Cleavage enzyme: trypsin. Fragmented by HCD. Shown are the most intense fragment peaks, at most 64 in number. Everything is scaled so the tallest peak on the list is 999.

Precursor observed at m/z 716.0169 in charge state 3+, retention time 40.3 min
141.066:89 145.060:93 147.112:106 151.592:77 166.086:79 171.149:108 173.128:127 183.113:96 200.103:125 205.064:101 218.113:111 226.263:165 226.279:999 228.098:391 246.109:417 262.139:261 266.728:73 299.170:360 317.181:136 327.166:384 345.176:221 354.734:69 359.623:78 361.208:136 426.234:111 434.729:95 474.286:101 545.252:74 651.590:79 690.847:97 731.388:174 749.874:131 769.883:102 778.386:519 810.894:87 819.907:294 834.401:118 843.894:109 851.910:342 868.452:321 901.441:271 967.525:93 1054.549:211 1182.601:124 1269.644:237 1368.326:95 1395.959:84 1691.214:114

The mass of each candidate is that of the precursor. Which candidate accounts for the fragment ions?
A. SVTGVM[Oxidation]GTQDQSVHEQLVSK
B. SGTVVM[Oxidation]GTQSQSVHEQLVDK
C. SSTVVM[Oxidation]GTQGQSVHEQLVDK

B, peptide SGTVVM[Oxidation]GTQSQSVHEQLVDK.

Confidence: firm, 99%
Interpreted peaks:
b2	145.060
y1	147.112
int M[Oxidation]G	205.064
a3	218.113
b3-H2O	228.098
b3	246.109
y2	262.139
a4	317.181
b4-H2O	327.166
b4	345.176
y3	361.208
b5-H2O	426.234
y7++	434.729
y4	474.286
y12-NH3++	690.847
y6	731.388
y13++	749.874
y14-NH3++	769.883
y14++	778.386
y15-CH4SO++	819.907
y15++	851.910
y7	868.452
y16++	901.441
y8	967.525
y9	1054.549
y10	1182.601
y11	1269.644